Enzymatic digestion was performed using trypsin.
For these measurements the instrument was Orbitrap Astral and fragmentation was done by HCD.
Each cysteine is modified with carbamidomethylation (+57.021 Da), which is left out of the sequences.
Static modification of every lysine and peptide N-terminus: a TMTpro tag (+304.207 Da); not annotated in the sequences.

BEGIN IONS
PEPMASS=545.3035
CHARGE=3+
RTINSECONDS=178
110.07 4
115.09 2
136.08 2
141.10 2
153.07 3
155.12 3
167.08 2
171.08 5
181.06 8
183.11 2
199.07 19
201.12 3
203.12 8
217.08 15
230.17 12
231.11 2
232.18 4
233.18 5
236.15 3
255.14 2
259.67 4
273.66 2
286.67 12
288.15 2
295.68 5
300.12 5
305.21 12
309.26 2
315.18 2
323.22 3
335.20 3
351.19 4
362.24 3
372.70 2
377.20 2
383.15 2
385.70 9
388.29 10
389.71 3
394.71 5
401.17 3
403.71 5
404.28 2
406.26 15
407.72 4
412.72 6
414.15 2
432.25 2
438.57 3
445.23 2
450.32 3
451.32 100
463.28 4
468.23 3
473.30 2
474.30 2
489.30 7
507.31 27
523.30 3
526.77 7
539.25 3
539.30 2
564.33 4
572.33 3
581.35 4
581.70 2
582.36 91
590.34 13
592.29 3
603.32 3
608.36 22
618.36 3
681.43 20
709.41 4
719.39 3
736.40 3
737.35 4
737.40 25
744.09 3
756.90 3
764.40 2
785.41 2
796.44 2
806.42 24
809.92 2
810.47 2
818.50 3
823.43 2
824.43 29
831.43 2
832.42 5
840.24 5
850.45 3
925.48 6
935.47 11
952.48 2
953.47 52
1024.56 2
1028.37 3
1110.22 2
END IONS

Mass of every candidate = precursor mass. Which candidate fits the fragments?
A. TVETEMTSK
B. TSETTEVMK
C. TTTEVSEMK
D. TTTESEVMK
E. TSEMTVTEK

Result: D, TTTESEVMK.

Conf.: secure
What each peak is: 199.07 internal ES-H2O; 203.12 internal VM-CO; 217.08 internal ES; 231.11 internal VM; 305.21 whole tag; 406.26 b1; 451.32 y1; 489.30 b2-H2O; 507.31 b2; 539.30 precursor-H2O^3; 582.36 y2; 590.34 b3-H2O; 608.36 b3; 681.43 y3; 719.39 b4-H2O; 737.40 b4; 796.44 a5; 806.42 b5-H2O; 810.47 y4; 824.43 b5; 925.48 a6; 935.47 b6-H2O; 953.47 b6